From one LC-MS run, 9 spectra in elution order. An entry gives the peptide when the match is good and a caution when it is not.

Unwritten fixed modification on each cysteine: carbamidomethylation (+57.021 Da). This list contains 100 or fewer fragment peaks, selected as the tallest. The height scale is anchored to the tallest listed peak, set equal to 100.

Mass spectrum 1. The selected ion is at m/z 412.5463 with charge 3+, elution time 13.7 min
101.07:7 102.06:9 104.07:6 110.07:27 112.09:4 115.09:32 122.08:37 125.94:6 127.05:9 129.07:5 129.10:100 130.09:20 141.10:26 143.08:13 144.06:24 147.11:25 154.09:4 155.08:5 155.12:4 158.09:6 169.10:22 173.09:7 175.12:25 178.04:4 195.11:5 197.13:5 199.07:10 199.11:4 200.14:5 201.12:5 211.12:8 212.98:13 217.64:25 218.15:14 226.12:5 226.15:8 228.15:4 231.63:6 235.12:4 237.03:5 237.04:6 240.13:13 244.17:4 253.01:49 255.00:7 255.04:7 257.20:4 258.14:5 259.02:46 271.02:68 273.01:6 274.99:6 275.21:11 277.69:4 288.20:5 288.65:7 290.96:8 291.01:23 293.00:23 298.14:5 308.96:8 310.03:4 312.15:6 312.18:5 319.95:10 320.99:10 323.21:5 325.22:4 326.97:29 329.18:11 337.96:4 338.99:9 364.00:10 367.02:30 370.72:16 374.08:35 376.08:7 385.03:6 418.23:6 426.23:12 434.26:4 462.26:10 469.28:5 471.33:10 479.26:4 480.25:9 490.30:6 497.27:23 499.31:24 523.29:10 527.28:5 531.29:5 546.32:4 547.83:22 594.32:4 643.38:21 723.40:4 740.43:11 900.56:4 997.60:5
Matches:
#1 ARPHNENELR (85%)
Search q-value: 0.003; Order taken from the database: A1-R2, P3-H4, N7-E8
Explained peaks: 102.06 Imm-E, 110.07 Imm-H, 112.09 Imm-R-NH3, 158.09 y(1)-NH3, 175.12 y(1), 211.12 b(2)-NH3, 228.15 b(2), 231.63 b(4) 2+, 288.20 y(2), 288.65 b(5) 2+, 434.26 a(4), 462.26 b(4), 531.29 y(4)

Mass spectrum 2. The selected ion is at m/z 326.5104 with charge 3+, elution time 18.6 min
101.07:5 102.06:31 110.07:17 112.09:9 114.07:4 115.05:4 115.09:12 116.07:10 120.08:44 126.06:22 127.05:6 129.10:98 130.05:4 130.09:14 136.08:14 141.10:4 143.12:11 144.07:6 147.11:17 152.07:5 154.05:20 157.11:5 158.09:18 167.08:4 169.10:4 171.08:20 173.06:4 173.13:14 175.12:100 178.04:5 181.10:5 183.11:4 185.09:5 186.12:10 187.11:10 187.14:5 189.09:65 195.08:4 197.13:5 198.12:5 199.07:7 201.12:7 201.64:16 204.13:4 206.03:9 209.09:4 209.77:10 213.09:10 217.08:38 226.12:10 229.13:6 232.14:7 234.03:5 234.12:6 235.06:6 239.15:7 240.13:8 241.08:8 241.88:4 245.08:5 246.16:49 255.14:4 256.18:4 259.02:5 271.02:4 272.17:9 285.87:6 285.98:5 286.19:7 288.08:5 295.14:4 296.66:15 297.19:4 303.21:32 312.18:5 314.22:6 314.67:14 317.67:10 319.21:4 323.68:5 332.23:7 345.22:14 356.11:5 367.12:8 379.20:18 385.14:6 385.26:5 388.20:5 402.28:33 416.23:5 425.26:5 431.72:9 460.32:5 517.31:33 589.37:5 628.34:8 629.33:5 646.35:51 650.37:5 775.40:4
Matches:
#1 M(+15.99)IAEDVKR (60%)
Explained peaks: 102.06 Imm-E, 112.09 Imm-R-NH3, 157.11 y(1)-H2O, 158.09 y(1)-NH3, 175.12 y(1), 197.13 b(2)-CH4SO, 201.64 y(3) 2+, 286.19 y(2)-NH3, 303.21 y(2), 314.67 y(5)-H2O 2+, 323.68 y(5) 2+, 385.26 y(3)-NH3, 402.28 y(3), 517.31 y(4), 628.34 y(5)-H2O, 646.35 y(5)

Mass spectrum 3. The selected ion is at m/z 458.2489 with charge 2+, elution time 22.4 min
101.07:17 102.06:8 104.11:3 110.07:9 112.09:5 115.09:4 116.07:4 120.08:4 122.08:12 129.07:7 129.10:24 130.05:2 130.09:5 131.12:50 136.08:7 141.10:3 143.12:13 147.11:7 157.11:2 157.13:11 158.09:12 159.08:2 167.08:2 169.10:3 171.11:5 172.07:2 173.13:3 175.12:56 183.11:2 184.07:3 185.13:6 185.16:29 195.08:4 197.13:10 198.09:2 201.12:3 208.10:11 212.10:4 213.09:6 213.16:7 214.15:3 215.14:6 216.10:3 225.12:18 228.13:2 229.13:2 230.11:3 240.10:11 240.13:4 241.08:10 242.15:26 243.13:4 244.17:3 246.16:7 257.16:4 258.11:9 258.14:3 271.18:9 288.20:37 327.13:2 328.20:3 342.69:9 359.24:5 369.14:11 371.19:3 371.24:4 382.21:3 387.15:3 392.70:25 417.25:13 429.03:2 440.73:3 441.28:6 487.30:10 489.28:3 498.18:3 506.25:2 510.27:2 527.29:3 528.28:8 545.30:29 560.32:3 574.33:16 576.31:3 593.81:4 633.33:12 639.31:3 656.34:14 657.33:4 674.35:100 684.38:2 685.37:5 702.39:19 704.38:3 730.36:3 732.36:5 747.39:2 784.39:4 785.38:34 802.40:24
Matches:
#1 LQEQELR (95%)
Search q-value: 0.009; Order taken from the database: none
Explained peaks: 101.07 Imm-Q, 102.06 Imm-E, 112.09 Imm-R-NH3, 157.11 y(1)-H2O, 158.09 y(1)-NH3, 175.12 y(1), 214.15 a(2), 215.14 internal EL-CO, 225.12 b(2)-NH3, 230.11 internal QE-CO, 240.10 internal QE-H2O, 242.15 b(2), 243.13 internal EL, 258.11 internal QE, 271.18 y(2)-NH3, 288.20 y(2), 369.14 internal EQE-H2O, 371.19 b(3), 387.15 internal EQE, 392.70 y(6)-H2O 2+, 417.25 y(3), 527.29 y(4)-H2O, 528.28 y(4)-NH3, 545.30 y(4), 656.34 y(5)-H2O, 674.35 y(5), 784.39 y(6)-H2O, 785.38 y(6)-NH3, 802.40 y(6)
Probable second peptide in the scan: LVQSGAIAR (2+), giving 213.16 b(2), 246.16 y(2), 359.24 y(3), 487.30 y(5), 574.33 y(6), 702.39 y(7)

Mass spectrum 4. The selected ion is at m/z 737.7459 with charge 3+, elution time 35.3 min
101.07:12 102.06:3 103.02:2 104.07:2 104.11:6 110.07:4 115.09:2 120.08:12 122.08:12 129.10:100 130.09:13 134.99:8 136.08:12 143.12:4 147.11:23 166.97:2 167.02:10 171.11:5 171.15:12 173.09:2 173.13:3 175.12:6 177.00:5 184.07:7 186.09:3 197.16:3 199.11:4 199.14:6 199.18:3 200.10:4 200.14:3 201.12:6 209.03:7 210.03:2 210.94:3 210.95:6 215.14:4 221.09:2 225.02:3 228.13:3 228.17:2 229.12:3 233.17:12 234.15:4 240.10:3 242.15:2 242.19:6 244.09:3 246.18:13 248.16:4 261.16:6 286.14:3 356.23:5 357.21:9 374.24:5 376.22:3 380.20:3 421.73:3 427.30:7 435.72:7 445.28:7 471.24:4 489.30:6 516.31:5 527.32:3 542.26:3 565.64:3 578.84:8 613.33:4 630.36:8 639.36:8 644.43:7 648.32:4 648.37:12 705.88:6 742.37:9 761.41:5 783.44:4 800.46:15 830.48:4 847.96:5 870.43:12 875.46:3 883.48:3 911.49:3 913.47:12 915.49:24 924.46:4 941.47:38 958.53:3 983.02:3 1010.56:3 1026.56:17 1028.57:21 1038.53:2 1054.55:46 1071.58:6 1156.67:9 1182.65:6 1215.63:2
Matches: unknown

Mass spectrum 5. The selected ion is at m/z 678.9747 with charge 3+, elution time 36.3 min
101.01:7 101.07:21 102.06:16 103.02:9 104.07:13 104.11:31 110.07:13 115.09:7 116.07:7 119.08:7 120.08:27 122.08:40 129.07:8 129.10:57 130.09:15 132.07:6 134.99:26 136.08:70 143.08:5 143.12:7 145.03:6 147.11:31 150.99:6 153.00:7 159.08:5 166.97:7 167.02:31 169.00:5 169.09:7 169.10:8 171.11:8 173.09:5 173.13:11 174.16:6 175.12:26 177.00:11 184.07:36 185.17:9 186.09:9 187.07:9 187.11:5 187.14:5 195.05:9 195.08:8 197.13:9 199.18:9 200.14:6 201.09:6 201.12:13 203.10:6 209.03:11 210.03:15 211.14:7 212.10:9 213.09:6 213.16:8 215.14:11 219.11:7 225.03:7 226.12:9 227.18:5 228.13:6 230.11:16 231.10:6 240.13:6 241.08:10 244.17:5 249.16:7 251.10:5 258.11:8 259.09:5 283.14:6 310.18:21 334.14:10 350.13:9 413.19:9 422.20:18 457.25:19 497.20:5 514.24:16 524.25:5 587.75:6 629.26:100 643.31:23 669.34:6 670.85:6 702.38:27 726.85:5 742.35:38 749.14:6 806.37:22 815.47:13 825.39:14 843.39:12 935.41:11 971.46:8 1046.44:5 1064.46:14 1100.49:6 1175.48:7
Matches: unknown

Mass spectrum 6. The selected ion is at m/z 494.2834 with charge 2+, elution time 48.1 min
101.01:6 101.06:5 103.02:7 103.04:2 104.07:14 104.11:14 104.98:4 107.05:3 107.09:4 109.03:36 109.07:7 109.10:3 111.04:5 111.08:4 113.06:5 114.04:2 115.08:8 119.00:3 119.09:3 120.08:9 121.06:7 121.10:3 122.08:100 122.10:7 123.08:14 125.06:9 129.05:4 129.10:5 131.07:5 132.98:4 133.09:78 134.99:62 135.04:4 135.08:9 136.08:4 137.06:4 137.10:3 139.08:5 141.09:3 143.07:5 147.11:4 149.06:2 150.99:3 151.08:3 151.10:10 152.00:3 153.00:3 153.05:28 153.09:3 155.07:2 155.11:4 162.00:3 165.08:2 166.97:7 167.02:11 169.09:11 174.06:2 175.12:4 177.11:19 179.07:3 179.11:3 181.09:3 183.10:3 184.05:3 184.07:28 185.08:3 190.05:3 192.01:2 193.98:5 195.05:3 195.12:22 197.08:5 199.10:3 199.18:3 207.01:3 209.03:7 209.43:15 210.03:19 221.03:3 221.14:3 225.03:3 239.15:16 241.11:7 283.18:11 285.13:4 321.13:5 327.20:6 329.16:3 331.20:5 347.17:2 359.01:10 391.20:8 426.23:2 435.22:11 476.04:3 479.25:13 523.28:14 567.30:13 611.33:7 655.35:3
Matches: no reliable match

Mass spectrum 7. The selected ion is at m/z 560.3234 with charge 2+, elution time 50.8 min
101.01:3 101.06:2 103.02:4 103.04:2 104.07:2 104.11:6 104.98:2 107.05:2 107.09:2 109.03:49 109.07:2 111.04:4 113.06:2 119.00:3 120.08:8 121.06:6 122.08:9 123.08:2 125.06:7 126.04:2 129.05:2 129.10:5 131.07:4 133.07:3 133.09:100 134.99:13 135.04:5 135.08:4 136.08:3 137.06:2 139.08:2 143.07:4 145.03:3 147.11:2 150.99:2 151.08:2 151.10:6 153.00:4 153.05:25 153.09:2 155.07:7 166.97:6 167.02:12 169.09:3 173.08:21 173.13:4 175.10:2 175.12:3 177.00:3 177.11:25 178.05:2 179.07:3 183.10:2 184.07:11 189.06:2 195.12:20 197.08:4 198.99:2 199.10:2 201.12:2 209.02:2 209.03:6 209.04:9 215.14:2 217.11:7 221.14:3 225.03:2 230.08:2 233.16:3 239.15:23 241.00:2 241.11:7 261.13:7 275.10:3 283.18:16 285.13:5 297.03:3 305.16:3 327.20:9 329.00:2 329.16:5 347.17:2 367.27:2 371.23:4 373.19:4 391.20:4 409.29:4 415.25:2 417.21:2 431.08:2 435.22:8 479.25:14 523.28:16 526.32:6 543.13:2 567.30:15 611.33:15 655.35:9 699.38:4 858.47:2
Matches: not identified

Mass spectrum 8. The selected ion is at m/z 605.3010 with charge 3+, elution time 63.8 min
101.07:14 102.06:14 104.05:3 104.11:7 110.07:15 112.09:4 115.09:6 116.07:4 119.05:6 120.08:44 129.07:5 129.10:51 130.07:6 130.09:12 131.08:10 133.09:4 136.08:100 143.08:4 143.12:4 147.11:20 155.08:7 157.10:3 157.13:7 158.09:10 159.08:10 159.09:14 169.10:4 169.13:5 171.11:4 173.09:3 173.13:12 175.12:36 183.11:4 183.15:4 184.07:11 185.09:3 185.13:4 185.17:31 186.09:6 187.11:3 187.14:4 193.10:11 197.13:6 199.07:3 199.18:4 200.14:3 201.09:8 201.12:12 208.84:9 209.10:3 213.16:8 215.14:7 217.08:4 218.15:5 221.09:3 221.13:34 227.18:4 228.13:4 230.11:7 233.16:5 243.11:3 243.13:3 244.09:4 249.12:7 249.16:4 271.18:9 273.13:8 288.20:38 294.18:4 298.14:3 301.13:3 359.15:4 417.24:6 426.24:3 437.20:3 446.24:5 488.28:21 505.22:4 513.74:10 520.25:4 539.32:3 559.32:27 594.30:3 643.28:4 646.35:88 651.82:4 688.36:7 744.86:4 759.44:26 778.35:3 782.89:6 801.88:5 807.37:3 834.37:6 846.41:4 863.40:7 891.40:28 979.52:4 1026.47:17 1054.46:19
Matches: no peptide assigned
Some peaks fit a peptide that may have been co-isolated: TFDREGQGYISAAELR (3+), giving 175.12 y(1), 249.12 b(2), 288.20 y(2), 417.24 y(3), 488.28 y(4), 520.25 b(4), 559.32 y(5), 646.35 y(6), 759.44 y(7), 834.37 b(7), 891.40 b(8), 979.52 y(9), 1054.46 b(9)

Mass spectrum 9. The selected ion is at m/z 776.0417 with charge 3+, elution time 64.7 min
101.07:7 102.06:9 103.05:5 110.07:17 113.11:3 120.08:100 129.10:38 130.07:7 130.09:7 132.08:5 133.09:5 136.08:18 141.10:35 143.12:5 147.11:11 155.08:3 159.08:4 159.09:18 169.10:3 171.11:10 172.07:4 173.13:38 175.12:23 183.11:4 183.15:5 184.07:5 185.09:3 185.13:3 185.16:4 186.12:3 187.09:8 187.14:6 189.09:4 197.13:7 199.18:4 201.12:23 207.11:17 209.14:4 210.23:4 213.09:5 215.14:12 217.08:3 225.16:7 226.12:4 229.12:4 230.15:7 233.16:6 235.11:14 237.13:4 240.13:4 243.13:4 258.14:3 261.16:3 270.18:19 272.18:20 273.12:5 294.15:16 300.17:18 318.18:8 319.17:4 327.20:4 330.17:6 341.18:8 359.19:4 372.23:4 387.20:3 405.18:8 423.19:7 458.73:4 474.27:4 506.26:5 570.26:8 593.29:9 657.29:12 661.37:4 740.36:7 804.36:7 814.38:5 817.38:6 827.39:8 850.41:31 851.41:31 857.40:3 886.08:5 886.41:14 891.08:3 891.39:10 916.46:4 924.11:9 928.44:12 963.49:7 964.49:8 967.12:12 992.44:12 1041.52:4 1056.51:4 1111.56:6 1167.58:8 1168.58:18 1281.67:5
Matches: not identified

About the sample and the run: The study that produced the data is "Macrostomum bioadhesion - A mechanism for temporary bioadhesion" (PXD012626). Organism(s): Macrostomum lignano. Sample conditions: strain: DV1. The sample was digested using trypsin. Precursors were fragmented using HCD; instrument: Q Exactive.